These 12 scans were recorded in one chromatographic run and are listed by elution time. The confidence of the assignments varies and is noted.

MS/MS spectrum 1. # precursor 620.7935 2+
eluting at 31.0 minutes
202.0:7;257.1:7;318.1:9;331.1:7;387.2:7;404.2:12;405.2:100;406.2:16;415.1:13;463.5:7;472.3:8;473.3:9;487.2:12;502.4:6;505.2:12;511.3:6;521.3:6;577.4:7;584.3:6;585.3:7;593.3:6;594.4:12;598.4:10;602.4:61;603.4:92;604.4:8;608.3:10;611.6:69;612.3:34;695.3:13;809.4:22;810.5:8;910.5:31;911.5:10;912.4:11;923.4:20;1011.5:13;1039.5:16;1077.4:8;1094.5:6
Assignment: SNETNSSNFIK
Match confidence: firm
Modifications: none | Chemical formula: C51H81N15O21 | Calculated monoisotopic mass: 1239.5731 Da | Backbone bonds with an ion: 8 of 10 | Source protein: Glutamine--tRNA ligase (glnS, Q188C8) | Protein positions: 2-12
Peak identities:
y7++ 405.2
parent-H2O++ 611.6
y8+ 910.5
y7+ 809.4
y9+ 1039.5
y6+ 695.3
b4-NH3+ 415.1
a4+ 404.2
y5+ 608.3
y8+ M+1 911.5
b10-NH3+ 1077.4
y7+ M+1 810.5
b3+ 331.1
b2+ 202.0
y10++ 577.4
y9-H2O++ 511.3
b10+ 1094.5
y4+ 521.3

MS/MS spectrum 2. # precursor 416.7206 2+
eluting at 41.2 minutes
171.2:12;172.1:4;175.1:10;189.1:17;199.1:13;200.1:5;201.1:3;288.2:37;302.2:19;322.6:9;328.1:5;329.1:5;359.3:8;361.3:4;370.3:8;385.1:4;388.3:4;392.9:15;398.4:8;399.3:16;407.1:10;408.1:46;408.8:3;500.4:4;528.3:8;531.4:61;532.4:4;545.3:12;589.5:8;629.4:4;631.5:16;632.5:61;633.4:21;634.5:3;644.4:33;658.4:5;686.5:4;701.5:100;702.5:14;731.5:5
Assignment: MGLNEIR
Match confidence: good
Modifications: none | Chemical formula: C34H61N11O11S | Calculated monoisotopic mass: 831.4273 Da | Backbone bonds with an ion: 5 of 6 | Source protein: Alanine--tRNA ligase (alaS, Q18BE7) | Protein positions: 4-10
Peak identities:
y6+ 701.5
y4+ 531.4
parent-H2O++ 408.1
y2+ 288.2
y5+ 644.4
b3+ 302.2
b2+ 189.1
y3-H2O+ or b4-NH3+ 399.3
y6+ M+1 702.5
b2-H2O+ 171.2
b5+ 545.3
y1+ 175.1
y5++ 322.6
b5-NH3+ 528.3
b6+ 658.4
y4+ M+1 532.4
a4+ 388.3

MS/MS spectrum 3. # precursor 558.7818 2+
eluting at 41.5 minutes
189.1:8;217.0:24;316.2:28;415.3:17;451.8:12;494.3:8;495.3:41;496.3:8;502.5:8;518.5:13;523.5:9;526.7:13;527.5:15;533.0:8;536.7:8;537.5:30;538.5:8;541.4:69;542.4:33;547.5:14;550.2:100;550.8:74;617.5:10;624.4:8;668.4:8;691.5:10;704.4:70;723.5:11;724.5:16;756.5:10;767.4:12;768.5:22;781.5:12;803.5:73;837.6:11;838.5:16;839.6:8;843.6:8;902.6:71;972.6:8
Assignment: no peptide assigned

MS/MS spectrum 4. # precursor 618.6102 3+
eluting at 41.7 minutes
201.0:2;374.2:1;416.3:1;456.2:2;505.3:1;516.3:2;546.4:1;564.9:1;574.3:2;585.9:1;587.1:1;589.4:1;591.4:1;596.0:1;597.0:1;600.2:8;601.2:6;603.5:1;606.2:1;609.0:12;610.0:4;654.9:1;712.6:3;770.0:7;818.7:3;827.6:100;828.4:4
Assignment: SIDDDNYADKADDIQR
Match confidence: good
Modifications: none | Chemical formula: C75H116N22O33 | Calculated monoisotopic mass: 1852.8075 Da | Backbone bonds with an ion: 3 of 15 | Source protein: Uncharacterized protein (CD630_05900, Q189D3) | Protein positions: 1122-1137
Peak identities:
y14++ 827.6
y13++ 770.0
y12++ 712.6
b2+ 201.0

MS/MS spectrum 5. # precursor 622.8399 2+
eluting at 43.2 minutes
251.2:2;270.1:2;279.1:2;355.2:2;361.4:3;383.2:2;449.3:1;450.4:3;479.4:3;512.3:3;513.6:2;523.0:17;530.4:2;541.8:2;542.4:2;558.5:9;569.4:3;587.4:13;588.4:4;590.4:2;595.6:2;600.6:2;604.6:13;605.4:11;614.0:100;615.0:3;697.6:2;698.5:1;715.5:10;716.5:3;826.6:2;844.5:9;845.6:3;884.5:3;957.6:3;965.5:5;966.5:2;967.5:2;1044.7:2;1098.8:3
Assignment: EASLEKPETLK
Match confidence: firm
Modifications: none | Chemical formula: C54H93N13O20 | Calculated monoisotopic mass: 1243.6660 Da | Backbone bonds with an ion: 7 of 10 | Source protein: Phosphoribosylformylglycinamidine synthase (purL, Q18CW3) | Protein positions: 154-164
Peak identities:
parent-H2O++ 614.0
y9++ 523.0
y5+ 587.4
y6+ 715.5
y7+ 844.5
y10++ 558.5
y5+ M+1 588.4
y8++ 479.4
y7+ M+1 845.6
y6+ M+1 716.5
y3+ 361.4
b5-H2O+ 512.3
b8+ 884.5
y8+ 957.6
y5-H2O+ 569.4
y9+ 1044.7
b4-H2O+ 383.2
y7-H2O+ 826.6

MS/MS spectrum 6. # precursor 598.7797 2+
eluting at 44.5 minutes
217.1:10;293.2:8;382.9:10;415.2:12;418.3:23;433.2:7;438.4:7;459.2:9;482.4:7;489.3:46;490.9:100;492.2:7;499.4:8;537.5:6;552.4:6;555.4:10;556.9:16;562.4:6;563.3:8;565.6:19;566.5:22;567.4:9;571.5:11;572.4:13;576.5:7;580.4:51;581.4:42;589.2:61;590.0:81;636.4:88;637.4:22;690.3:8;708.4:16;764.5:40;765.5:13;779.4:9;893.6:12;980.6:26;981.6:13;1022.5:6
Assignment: SESEKFAGGER
Match confidence: firm
Modifications: none | Chemical formula: C49H77N15O20 | Calculated monoisotopic mass: 1195.5469 Da | Backbone bonds with an ion: 8 of 10 | Source protein: Proline--tRNA ligase 2 (proS2, Q18CD7) | Protein positions: 205-215
Peak identities:
y9++ 490.9
y6+ 636.4
parent-H2O++ 590.0
y5+ 489.3
y7+ 764.5
y9+ 980.6
y4+ 418.3
y6+ M+1 637.4
b6+ 708.4
y9+ M+1 981.6
y7+ M+1 765.5
y8+ 893.6
b4-H2O+ 415.2
y7++ 382.9
y10++ 555.4
b2+ 217.1
b7+ 779.4
b6-H2O+ 690.3
b4+ 433.2
b10+ 1022.5

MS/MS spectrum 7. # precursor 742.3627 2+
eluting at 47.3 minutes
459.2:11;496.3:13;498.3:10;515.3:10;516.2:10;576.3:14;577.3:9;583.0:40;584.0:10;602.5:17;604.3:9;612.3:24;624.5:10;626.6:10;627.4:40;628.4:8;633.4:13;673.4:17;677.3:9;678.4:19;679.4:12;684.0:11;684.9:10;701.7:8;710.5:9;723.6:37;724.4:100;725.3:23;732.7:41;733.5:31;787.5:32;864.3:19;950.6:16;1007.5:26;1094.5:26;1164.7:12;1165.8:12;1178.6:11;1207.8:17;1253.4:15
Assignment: EM(ox)ISGYNASNIIR
Match confidence: firm
Modifications: oxidation on M2 | Chemical formula: C62H102N18O22S | Calculated monoisotopic mass: 1482.7137 Da | Backbone bonds with an ion: 8 of 12 | Source protein: DUF4132 domain-containing protein (CD630_03400, Q18D80) | Protein positions: 950-962
Peak identities:
y7+ 787.5
y10+ 1094.5
y9+ 1007.5
b8-H2O+ 864.3
y6+ 673.4
y5+ 602.5
y11+ 1207.8
y8+ 950.6
b4-H2O+ 459.2
b11-H2O+ 1178.6
y4+ 515.3
y4-NH3+ 498.3
y11++ 604.3

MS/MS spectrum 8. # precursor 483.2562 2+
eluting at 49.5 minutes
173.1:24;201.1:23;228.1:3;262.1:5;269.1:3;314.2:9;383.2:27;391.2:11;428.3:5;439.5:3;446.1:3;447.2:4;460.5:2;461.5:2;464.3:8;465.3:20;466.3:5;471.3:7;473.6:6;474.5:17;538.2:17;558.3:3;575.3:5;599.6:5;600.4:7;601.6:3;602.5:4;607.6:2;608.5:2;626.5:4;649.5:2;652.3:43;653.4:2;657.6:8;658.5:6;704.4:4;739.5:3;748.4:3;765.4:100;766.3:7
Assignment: SIINFESR
Match confidence: firm
Modifications: none | Chemical formula: C42H68N12O14 | Calculated monoisotopic mass: 964.4978 Da | Backbone bonds with an ion: 5 of 7 | Source protein: Transcription-repair-coupling factor (mfd, Q181A0) | Protein positions: 367-374
Peak identities:
y6+ 765.4
y5+ 652.3
y6++ 383.2
a2+ 173.1
b2+ 201.1
parent-H2O++ 474.5
y4+ 538.2
y3+ 391.2
b3+ 314.2
y6+ M+1 766.3
y2+ 262.1
b4+ 428.3
b5+ 575.3
b6+ 704.4
y6-NH3+ 748.4
b5-NH3+ 558.3
y5+ M+1 653.4

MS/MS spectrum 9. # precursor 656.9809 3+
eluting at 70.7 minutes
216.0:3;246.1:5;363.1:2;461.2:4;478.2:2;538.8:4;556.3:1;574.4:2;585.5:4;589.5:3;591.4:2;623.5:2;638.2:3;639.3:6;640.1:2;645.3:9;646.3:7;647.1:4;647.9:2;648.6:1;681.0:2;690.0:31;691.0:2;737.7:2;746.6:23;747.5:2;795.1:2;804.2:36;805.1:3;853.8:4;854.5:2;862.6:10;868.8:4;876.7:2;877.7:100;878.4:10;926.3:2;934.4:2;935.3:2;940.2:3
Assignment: TNFDLSNTPIDKDFDAR
Match confidence: firm
Modifications: none | Chemical formula: C85H129N23O31 | Calculated monoisotopic mass: 1967.9225 Da | Backbone bonds with an ion: 7 of 16 | Source protein: DUF4132 domain-containing protein (CD630_03400, Q18D80) | Protein positions: 398-414
Peak identities:
y15++ 877.7
y14++ 804.2
y12++ 690.0
y13++ 746.6
b15++ 862.6
y2+ 246.1
y9++ 538.8
b4-NH3+ 461.2
y15+++ 585.5
b2+ 216.0
y10++ 589.5
b4+ 478.2
b5-NH3+ 574.4

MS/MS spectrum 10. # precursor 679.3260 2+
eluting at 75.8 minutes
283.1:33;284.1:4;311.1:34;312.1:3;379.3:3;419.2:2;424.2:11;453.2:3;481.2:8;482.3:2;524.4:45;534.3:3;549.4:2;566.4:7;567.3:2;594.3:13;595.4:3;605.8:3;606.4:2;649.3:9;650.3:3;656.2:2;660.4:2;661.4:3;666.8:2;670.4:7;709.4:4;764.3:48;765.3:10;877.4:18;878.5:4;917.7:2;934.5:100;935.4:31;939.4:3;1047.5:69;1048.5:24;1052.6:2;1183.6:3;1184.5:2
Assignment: FYIGLDDDLMR
Match confidence: firm
Modifications: none | Chemical formula: C61H92N14O19S | Calculated monoisotopic mass: 1356.6384 Da | Backbone bonds with an ion: 10 of 10 | Source protein: Protein translocase subunit SecA 1 (secA1, Q18CN0) | Protein positions: 597-607
Peak identities:
y8+ 934.5
y9+ 1047.5
y6+ 764.3
y9++ 524.4
b2+ 311.1
a2+ 283.1
y8+ M+1 935.4
y9+ M+1 1048.5
y7+ 877.4
b5+ 594.3
b3+ 424.2
y6+ M+1 765.3
y5+ 649.3
b4+ 481.2
a5+ 566.4
parent-H2O++ 670.4
y7+ M+1 878.5
b6+ 709.4
a4+ 453.2
y10++ 605.8
y5+ M+1 650.3
b5+ M+1 595.4
b10+ 1183.6
y4+ 534.3
b8+ 939.4
y3+ 419.2
b9+ 1052.6
b4+ M+1 482.3
b10+ M+1 1184.5

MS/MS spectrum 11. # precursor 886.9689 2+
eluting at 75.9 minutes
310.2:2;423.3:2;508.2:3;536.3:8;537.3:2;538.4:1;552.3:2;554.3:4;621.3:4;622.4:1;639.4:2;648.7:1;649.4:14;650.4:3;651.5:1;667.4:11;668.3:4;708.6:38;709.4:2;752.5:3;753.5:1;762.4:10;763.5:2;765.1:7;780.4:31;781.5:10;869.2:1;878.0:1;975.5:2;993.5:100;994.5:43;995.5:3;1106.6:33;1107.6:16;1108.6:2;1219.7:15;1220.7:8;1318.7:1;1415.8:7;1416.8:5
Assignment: EDLPVLLPTDVEFTGK
Match confidence: good
Modifications: none | Chemical formula: C81H129N17O27 | Calculated monoisotopic mass: 1771.9244 Da | Backbone bonds with an ion: 5 of 15 | Source protein: Leucine--tRNA ligase (leuS, Q182K8) | Protein positions: 436-451
Peak identities:
y9+ 993.5
y9+ M+1 994.5
y13++ 708.6
y10+ 1106.6
b7+ 780.4
y10+ M+1 1107.6
y11+ 1219.7
b6-H2O+ 649.4
b6+ 667.4
b7-H2O+ 762.4
b7+ M+1 781.5
y11+ M+1 1220.7
b5-H2O+ 536.3
y14++ 765.1
y13+ 1415.8
y13+ M+1 1416.8
b5+ 554.3
b6+ M+1 668.3
a7+ 752.5
y9-H2O+ 975.5

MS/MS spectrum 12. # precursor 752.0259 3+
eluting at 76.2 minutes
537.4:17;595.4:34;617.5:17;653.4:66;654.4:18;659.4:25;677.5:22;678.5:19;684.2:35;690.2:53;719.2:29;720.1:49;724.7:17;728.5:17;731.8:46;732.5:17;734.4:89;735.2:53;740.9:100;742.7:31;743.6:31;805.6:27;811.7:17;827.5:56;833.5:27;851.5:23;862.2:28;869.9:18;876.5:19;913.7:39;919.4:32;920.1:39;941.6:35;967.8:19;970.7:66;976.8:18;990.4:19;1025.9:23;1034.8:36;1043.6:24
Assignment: SSELDTINKEFNMQNENLK
Match confidence: fair
Peak identities:
b12++ 690.2
y15++ 919.4
y14++ 862.2
y7+ or b15++ 876.5
y8+ 990.4
y13++ 811.7
y5+ 617.5

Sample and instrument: The sample derives from Clostridioides difficile 630. The study establishes 15N metabolic labeling for relative protein quantification in Clostridioides difficile 630Δerm. Cytosolic proteomes of cells grown in complex medium (BHI) and two minimal media (CDMM, CDCM), harvested in late exponential and early stationary phase in biological triplicates, were spiked with a 15N-labelled heavy standard and compared with label-free quantification (NSAF, LFQ). Conditions of this sample: strain: 630Δerm; material: cells; extract: cytosolic protein fraction; medium: brain heart infusion (BHI) complex medium; time: late exponential phase; internal standard: 15N-labelled cells grown on 15N-CDCM. Protease for the digest: trypsin. Instrument used: LTQ Orbitrap Velos. Fragmentation used: CID. Low-resolution MS/MS; allow 0.5 m/z on fragment masses.